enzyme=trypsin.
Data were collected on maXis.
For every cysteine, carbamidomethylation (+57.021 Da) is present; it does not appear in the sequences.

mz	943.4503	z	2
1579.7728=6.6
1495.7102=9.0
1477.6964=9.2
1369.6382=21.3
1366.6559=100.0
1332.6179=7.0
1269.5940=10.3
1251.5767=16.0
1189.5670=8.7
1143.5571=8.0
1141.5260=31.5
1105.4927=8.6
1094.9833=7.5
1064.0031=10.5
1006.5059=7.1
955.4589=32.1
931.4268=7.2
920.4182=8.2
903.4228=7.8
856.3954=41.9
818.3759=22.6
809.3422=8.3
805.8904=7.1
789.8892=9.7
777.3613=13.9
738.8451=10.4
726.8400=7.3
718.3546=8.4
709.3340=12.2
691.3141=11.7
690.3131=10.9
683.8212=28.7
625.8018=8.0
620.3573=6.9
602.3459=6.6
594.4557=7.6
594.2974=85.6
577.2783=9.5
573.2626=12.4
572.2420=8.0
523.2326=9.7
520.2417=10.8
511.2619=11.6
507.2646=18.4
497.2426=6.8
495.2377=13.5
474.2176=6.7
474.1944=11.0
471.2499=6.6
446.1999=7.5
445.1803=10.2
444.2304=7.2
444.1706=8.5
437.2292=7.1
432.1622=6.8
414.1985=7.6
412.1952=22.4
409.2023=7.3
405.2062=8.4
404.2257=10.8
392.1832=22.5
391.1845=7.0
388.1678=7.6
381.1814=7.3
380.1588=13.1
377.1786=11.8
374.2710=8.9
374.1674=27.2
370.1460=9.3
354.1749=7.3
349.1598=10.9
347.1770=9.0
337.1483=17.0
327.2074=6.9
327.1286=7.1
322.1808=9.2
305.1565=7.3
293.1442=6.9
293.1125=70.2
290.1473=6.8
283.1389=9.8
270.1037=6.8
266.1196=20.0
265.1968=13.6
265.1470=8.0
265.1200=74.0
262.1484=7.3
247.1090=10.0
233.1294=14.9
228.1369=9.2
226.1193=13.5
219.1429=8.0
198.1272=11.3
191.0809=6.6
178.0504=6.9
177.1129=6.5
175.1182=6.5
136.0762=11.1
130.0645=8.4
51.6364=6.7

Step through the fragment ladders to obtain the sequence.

For the precursor at m/z 943.4503 in charge state 2+, the neutral mass is 1884.886 Da.

Series: y; read from: C-terminus; start: water plus a proton (19.018):
y1 175.1182: +156.1004 = R
y ion 507.2646: +332.1464 = residues not identified by this step
y ion 594.2974: +87.0328 = S
y ion 709.3340: +115.0366 = D
y ion 856.3954: +147.0614 = F
y ion 955.4589: +99.0635 = V
y ion 1141.5260: +186.0671 = W
y ion 1269.5940: +128.0680 = Q
y ion 1366.6559: +97.0619 = P
Subtract the last y ion from the whole peptide (MH+): 519.24 = residues not identified by this step

From a start of one proton (1.007), the b ions read from the N-terminal end:
b2 293.1125: +292.1052 = a gap that fits E + Y (order open)
b3 392.1832: +99.0707 = V
b4 520.2417: +128.0585 = Q
b ion 931.4268: +411.1851 = residues not identified by this step

From these steps alone: [292.1052]VQPQWVFDS[332.1464]R.

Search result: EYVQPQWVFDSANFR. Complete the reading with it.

292.1052 = EY (calculated 292.106)
332.1464 = ANF (calculated 332.148)
The whole peptide comes to 1884.879 Da, against 1884.886 measured.

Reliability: fairly high, 90%
Ion assignments: immonium Y at 136.08; y1 at 175.12; int. QP at 226.12; a2 at 265.12; b2 at 293.11; y2-17 at 305.16; int. QPQ at 354.17; b3-18 at 374.17; b3 at 392.18; int. PQW at 412.20; y4 at 507.26; int. PQWV at 511.26; b4 at 520.24; y5-17 at 577.28; y5 at 594.30; y11^2 at 683.82; y6-18 at 691.31; y6 at 709.33; y12-18^2 at 738.85; y7 at 856.40; b7 at 931.43; y8 at 955.46; y9 at 1141.53; y10-18 at 1251.58; y10 at 1269.59; y11 at 1366.66; y12-17 at 1477.70